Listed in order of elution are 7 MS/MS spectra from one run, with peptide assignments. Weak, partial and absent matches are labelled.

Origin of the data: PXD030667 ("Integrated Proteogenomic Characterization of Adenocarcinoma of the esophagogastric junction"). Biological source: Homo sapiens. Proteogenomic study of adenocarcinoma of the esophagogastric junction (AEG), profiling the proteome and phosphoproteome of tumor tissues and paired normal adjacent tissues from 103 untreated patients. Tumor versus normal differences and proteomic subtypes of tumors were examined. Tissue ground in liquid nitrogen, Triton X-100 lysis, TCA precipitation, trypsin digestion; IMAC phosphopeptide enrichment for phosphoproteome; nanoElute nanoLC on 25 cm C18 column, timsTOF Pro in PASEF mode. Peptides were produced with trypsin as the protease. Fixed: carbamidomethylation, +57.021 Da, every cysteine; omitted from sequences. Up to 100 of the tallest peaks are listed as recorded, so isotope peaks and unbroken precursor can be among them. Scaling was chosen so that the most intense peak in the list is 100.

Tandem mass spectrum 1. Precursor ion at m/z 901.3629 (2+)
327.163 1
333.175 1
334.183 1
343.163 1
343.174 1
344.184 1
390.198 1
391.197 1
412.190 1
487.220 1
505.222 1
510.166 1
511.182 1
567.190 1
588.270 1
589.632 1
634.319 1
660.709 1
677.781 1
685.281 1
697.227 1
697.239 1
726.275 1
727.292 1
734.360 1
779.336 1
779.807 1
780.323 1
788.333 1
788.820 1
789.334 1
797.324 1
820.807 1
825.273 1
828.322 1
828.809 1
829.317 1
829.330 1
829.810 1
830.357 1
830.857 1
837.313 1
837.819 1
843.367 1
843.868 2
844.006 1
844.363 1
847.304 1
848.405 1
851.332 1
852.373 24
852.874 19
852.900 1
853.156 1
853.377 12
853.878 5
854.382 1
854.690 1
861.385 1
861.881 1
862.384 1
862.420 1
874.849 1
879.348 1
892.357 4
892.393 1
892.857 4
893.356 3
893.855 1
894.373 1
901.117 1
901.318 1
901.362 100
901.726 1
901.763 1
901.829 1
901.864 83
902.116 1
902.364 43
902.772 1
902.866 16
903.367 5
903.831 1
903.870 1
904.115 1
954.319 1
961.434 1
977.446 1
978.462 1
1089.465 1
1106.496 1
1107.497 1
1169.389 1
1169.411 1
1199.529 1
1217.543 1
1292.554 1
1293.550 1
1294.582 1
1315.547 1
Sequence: RADS(+79.97)GEEENTKN(+0.98)GGEK
Probability: 0.90
Modified residues: phosphorylation on S4 and deamidation on N12
Precursor error: -2.8 ppm
Matched intensity: 52%
Protein match: Protein PBDC1 (PBDC1, Q9BVG4)
Protein positions: 178-193
Taxon: Homo sapiens
Annotation: {"333.175": "y3", "390.198": "y4", "505.222": "y5", "734.360": "y7", "848.405": "y8", "977.446": "y9", "1106.496": "y10", "1292.554": "y12", "343.174": "b3", "510.166": "b4", "567.190": "b5", "825.273": "b7", "954.319": "b8", "1169.389": "b10", "828.322": "b15++", "487.220": "y5-H2O", "1089.465": "y10-NH3", "1217.543": "y11-H2O", "412.190": "b4-H3PO4", "727.292": "b7-H3PO4", "1199.529": "b11-H3PO4", "726.275": "b13-H2O++", "852.373": "precursor-H3PO4++", "892.357": "precursor-H2O++", "901.362": "precursor++", "391.197": "y4 13C", "852.874": "precursor-H3PO4++ 13C", "853.377": "precursor-H3PO4++ 13C2", "853.878": "precursor-H3PO4++ 13C3", "892.857": "precursor-H2O++ 13C", "893.356": "precursor-H2O++ 13C2", "893.855": "precursor-H2O++ 13C3", "1107.497": "y10 13C", "1293.550": "y12 13C"}

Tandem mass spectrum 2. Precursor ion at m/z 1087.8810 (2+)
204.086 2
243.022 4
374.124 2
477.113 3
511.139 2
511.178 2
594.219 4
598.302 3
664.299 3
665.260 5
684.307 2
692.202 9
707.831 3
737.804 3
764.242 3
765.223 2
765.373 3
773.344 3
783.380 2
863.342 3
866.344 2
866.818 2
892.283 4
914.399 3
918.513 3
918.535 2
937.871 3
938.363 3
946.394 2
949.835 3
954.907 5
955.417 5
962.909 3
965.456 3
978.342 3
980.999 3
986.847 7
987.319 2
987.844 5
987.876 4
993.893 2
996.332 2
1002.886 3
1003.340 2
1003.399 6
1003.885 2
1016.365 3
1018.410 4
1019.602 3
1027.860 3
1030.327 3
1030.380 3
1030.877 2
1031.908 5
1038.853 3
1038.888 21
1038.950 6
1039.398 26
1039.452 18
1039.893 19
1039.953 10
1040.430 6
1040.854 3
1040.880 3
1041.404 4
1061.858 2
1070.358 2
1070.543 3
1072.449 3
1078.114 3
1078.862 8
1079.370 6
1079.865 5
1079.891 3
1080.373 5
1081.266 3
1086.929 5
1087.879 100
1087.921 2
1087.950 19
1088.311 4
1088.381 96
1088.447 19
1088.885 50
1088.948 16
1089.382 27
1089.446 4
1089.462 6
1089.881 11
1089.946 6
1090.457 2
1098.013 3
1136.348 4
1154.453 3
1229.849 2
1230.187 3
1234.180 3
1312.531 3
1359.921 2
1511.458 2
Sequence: S(+79.97)DGHNTAEEDMEDDTSWR
Probability: 0.45
Also possible: SDGHNT(+79.97)AEEDMEDDTSWR (prob. 0.15)
The fragments leave the site open.
Annotation, taking the likeliest candidate: {"664.299": "y5", "1154.453": "y9", "477.113": "b4", "692.202": "b6", "892.283": "b8", "1136.348": "b10", "1511.458": "b13", "937.871": "y16-H2O++", "594.219": "b6-H3PO4", "665.260": "b7-H3PO4", "1038.888": "precursor-H3PO4++", "1087.879": "precursor++", "1039.398": "precursor-H3PO4++ 13C", "1039.893": "precursor-H3PO4++ 13C2"}

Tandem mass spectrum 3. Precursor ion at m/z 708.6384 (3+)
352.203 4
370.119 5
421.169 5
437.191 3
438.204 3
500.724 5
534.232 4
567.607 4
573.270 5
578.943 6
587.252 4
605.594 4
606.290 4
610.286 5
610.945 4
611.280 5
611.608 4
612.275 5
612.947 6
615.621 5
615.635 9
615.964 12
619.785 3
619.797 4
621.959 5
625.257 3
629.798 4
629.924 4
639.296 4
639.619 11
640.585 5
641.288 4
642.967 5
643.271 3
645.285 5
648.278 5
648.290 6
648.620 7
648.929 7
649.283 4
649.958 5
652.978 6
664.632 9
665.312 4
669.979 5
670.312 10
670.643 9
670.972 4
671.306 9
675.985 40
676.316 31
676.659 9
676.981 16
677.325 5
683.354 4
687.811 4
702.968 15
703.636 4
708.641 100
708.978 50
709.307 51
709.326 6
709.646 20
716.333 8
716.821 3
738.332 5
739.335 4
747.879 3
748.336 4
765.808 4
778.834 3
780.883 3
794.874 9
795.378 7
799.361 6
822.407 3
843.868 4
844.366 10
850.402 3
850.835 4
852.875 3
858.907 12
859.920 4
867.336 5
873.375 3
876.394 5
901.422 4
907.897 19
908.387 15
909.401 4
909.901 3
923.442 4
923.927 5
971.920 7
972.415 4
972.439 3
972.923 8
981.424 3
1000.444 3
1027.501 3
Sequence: S(+79.97)IRDAEDMVTHHTLQQY
Probability: 0.98
Modified residues: phosphorylation on S1
Precursor error: -9.9 ppm
Matched intensity: 52%
Protein match: Sodium/hydrogen exchanger 3 (SLC9A3, P48764)
Protein positions: 607-623
Taxon: Homo sapiens
Termini: one end was not made by the enzyme
Annotation: {"438.204": "y3", "1027.501": "y8", "844.366": "y14++", "652.978": "y16+++", "437.191": "b3", "867.336": "b7", "843.868": "b14++", "907.897": "b15++", "971.920": "b16++", "421.169": "y3-NH3", "687.811": "b12-H3PO4++", "738.332": "b13-H3PO4++", "794.874": "b14-H3PO4++", "858.907": "b15-H3PO4++", "675.985": "precursor-H3PO4+++", "702.968": "precursor-NH3+++", "708.641": "precursor+++", "676.316": "precursor-H3PO4+++ 13C", "708.978": "precursor+++ 13C", "709.307": "precursor+++ 13C2", "709.646": "precursor+++ 13C3", "795.378": "b14-H3PO4++ 13C", "972.415": "b16++ 13C", "972.923": "b16++ 13C2"}

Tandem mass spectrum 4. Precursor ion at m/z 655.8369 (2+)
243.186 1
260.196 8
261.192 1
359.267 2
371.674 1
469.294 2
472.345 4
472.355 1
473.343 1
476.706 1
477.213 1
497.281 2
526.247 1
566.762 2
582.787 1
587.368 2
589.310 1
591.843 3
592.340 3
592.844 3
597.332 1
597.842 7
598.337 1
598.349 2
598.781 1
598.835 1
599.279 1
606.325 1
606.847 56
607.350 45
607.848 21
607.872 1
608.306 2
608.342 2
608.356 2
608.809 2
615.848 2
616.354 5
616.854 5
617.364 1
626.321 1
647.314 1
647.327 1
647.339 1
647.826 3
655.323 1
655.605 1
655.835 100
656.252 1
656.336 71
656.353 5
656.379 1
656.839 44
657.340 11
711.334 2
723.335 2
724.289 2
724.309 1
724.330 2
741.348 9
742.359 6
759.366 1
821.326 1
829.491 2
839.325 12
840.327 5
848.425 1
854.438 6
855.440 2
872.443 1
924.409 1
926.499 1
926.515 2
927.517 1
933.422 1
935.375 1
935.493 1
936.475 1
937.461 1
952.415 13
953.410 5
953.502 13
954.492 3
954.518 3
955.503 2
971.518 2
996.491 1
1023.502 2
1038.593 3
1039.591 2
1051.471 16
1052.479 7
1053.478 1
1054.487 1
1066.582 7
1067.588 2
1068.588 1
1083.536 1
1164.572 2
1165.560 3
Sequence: RASS(+79.97)LEDLVLK
Probability: 0.70
Also possible: RAS(+79.97)SLEDLVLK (prob. 0.30)
The fragments leave the site open.
Protein match: Superkiller complex protein 2 (SKIC2, Q15477)
Protein positions: 253-263
Taxon: Homo sapiens
Annotation, taking the likeliest candidate: {"260.196": "y2", "359.267": "y3", "472.345": "y4", "587.368": "y5", "829.491": "y7", "996.491": "y8", "1083.536": "y9", "724.309": "b6", "839.325": "b7", "952.415": "b8", "476.706": "b8++", "1051.471": "b9", "526.247": "b9++", "1164.572": "b10", "582.787": "b10++", "497.281": "b5-H3PO4", "626.321": "b6-H3PO4", "741.348": "b7-H3PO4", "821.326": "b7-H2O", "854.438": "b8-H3PO4", "935.375": "b8-NH3", "953.502": "b9-H3PO4", "1066.582": "b10-H3PO4", "606.847": "precursor-H3PO4++", "647.327": "precursor-NH3++", "655.835": "precursor++", "477.213": "b8++ 13C", "607.350": "precursor-H3PO4++ 13C", "607.848": "precursor-H3PO4++ 13C2", "656.336": "precursor++ 13C", "656.839": "precursor++ 13C2", "657.340": "precursor++ 13C3", "840.327": "b7 13C", "855.440": "b8-H3PO4 13C", "953.410": "b8 13C", "1052.479": "b9 13C", "1053.478": "b9 13C2", "1054.487": "b9 13C3", "1067.588": "b10-H3PO4 13C", "1068.588": "b10-H3PO4 13C2"}

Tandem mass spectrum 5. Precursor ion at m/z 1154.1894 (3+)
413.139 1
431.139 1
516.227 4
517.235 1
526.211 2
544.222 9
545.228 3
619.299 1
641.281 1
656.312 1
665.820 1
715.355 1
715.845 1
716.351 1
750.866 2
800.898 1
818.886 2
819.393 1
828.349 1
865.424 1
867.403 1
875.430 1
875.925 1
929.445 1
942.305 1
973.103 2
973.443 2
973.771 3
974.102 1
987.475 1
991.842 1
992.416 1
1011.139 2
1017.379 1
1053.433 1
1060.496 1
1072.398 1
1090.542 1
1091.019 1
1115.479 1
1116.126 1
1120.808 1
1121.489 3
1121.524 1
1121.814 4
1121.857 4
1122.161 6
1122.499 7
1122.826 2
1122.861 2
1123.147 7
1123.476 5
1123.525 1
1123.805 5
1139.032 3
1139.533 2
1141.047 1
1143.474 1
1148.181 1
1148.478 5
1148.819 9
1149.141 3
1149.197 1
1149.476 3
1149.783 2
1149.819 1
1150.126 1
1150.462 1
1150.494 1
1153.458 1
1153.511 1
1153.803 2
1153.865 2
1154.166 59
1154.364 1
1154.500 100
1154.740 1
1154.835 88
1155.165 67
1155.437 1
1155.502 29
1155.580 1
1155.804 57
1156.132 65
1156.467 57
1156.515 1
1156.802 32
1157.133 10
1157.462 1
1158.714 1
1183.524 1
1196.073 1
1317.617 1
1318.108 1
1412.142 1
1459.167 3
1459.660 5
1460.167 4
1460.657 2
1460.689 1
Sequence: GEEDLPGEEDLPGEEDLPEVKPKS(+79.97)EEEGSLK
Probability: 0.45
Also possible: GEEDLPGEEDLPGEEDLPEVKPKSEEEGS(+79.97)LK (prob. 0.40)
The fragments leave the site open.
Protein match: Carbonic anhydrase 9 (CA9, Q16790)
Protein positions: 79-109
Taxon: Homo sapiens
Annotation, taking the likeliest candidate: {"1183.524": "y10", "656.312": "y11++", "818.886": "y14++", "875.430": "y15++", "1139.032": "y20++", "1317.617": "y23++", "1459.167": "y26++", "431.139": "b4", "544.222": "b5", "641.281": "b6", "526.211": "b5-H2O", "516.227": "a5", "1121.524": "precursor-H3PO4+++", "1148.181": "precursor-H2O+++", "517.235": "a5 13C", "545.228": "b5 13C", "819.393": "y14++ 13C", "875.925": "y15++ 13C", "1139.533": "y20++ 13C", "1318.108": "y23++ 13C", "1459.660": "y26++ 13C", "1460.167": "y26++ 13C2", "1460.657": "y26++ 13C3"}

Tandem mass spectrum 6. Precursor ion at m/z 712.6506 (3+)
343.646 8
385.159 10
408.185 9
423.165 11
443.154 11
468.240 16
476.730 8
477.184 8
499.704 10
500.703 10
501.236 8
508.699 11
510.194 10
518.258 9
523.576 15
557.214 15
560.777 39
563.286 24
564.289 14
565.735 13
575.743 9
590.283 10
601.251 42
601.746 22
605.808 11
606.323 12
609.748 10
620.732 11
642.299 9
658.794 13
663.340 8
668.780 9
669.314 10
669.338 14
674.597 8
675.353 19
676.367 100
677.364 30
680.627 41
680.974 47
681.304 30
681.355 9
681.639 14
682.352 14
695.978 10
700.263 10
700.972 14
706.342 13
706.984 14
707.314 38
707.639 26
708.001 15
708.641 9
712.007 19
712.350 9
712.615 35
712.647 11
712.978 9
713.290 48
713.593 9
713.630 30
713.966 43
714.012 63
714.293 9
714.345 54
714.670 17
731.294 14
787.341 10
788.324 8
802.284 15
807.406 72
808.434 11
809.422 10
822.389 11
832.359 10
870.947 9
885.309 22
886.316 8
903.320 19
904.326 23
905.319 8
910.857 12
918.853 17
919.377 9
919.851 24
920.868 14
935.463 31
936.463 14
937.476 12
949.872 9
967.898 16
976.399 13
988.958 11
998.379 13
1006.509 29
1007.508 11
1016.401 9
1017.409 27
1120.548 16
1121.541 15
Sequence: not identified

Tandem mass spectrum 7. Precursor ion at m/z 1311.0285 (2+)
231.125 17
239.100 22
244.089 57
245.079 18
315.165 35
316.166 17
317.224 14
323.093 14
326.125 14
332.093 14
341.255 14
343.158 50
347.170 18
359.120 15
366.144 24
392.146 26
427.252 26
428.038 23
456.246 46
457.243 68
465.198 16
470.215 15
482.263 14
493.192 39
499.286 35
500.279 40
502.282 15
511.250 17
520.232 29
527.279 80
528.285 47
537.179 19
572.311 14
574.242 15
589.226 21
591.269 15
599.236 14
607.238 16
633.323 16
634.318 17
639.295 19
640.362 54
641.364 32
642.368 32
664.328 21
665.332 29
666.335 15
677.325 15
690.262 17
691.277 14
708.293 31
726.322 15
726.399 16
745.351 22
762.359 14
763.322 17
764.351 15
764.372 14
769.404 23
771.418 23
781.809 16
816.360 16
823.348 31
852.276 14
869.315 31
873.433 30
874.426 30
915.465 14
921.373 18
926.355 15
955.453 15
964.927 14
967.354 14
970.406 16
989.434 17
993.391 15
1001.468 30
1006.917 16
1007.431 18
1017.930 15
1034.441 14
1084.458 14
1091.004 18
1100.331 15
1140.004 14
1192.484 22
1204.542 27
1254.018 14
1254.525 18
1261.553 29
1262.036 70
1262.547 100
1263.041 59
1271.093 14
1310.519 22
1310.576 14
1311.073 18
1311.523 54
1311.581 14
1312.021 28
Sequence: DEFTNTCPADQEIEHAYS(+79.97)DVAK at M+1
Probability: 0.65
Annotation: {"317.224": "y3", "599.236": "y5", "970.406": "y8", "1007.431": "y17++", "245.079": "b2", "392.146": "b3", "493.192": "b4", "607.238": "b5", "708.293": "b6", "664.328": "y6-H3PO4", "1001.468": "y9-H3PO4", "726.322": "y12-H2O++", "589.226": "b5-H2O", "690.262": "b6-H2O", "921.373": "b16-NH3++", "465.198": "a4", "1261.553": "precursor-H3PO4++", "665.332": "y6-H3PO4 13C", "666.335": "y6-H3PO4 13C2"}